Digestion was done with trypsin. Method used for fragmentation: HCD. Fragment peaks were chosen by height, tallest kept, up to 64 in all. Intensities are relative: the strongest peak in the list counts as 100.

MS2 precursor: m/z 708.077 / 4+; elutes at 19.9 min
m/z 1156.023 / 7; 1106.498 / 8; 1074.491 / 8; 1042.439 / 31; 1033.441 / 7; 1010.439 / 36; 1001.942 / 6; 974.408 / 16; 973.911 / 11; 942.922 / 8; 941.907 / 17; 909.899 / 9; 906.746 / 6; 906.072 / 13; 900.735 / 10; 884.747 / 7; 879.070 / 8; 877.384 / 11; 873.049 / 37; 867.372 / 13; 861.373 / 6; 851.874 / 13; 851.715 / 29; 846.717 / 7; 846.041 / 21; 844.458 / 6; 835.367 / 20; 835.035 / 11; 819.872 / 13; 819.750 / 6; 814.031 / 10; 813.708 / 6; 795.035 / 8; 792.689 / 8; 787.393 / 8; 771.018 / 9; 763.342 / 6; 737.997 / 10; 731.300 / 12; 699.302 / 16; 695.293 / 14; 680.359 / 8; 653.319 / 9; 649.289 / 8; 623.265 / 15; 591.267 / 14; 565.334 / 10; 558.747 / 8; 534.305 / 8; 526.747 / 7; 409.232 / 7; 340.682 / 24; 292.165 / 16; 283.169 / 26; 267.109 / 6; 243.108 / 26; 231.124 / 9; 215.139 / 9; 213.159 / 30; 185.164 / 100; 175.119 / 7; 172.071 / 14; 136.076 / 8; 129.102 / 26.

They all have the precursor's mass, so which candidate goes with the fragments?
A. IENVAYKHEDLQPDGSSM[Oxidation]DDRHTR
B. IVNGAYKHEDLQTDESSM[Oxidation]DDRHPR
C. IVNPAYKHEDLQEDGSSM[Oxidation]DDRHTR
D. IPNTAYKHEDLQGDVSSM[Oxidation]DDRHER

IVNGAYKHEDLQTDESSM[Oxidation]DDRHPR, labeled B.

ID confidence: 99%
Fragment assignments: 136.076 [imm. Y] | 172.071 [int NG] | 175.119 [y1] | 185.164 [a2] | 213.159 [b2] | 243.108 [int NGA] | 267.109 [int HE] | 283.169 [y4 2+] | 292.165 [int YK] | 340.682 [y5 2+] | 409.232 [y3] | 526.747 [y9-CH4SO 2+] | 558.747 [y9 2+] | 565.334 [y4] | 591.267 [y10-CH4SO 2+] | 623.265 [y10 2+] | 680.359 [y5] | 695.293 [y17 3+] | 699.302 [y12-CH4SO 2+] | 731.300 [y12 2+] | 737.997 [y18 3+] | 819.872 [y14-CH4SO 2+] | 835.035 [y21 3+] | 835.367 [y21 3+ iso1] | 851.874 [y14 2+] | 873.049 [y22 3+] | 906.072 [y23 3+] | 941.907 [y16-CH4SO 2+] | 973.911 [y16 2+] | 974.408 [y16 2+ iso1] | 1010.439 [y17-CH4SO 2+] | 1033.441 [y17-H2O 2+] | 1042.439 [y17 2+] | 1074.491 [y18-CH4SO 2+] | 1106.498 [y18 2+]